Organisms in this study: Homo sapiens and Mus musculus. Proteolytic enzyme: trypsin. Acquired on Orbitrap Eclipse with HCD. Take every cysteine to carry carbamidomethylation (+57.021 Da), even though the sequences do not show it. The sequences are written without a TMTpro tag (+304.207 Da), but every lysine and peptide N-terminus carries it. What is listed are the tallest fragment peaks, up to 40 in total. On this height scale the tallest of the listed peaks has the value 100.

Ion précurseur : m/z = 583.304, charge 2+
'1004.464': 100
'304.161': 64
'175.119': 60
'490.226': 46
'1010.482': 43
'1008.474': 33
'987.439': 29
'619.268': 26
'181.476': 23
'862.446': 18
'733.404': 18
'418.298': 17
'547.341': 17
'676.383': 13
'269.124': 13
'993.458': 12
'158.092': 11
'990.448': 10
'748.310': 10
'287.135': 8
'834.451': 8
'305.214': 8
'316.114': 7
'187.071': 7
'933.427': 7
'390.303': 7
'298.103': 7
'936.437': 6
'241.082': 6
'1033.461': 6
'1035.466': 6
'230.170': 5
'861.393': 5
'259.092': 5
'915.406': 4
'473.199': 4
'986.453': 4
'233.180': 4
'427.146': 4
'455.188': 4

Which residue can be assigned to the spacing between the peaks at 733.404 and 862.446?
Gap: 129.042 | Match: glutamate (E) | Residue mass: 129.043

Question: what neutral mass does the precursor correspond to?
From (m/z − 1.00728) × 2 we get 1164.593 Da.

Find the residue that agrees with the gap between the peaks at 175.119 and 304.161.
The gap is 129.042, which matches glutamate (E), residue mass 129.043.

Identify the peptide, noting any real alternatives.
LEEGEER
Confidence: almost certain

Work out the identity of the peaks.
158.092 -> y1-NH3 | 175.119 -> y1 | 187.071 -> internal EG | 241.082 -> internal EE-H2O | 259.092 -> internal EE | 287.135 -> y2-NH3 | 298.103 -> internal EEG-H2O | 304.161 -> y2 | 305.214 -> intact tag | 316.114 -> internal EEG | 390.303 -> a1 | 418.298 -> b1 | 473.199 -> y4-NH3 | 490.226 -> y4 | 547.341 -> b2 | 619.268 -> y5 | 676.383 -> b3 | 733.404 -> b4 | 748.310 -> y6 | 834.451 -> a5 | 862.446 -> b5

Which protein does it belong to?
Disabled homolog 2-interacting protein (DAB2IP, Q5VWQ8, Homo sapiens), residues 1081 to 1087; the same sequence is also encoded elsewhere (other genes: 1).

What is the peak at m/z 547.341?
m/z 547.341 is b2: the first 2 residues (LE), charge 1+.

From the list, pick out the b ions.
b1, b2, b3, b4 and b5.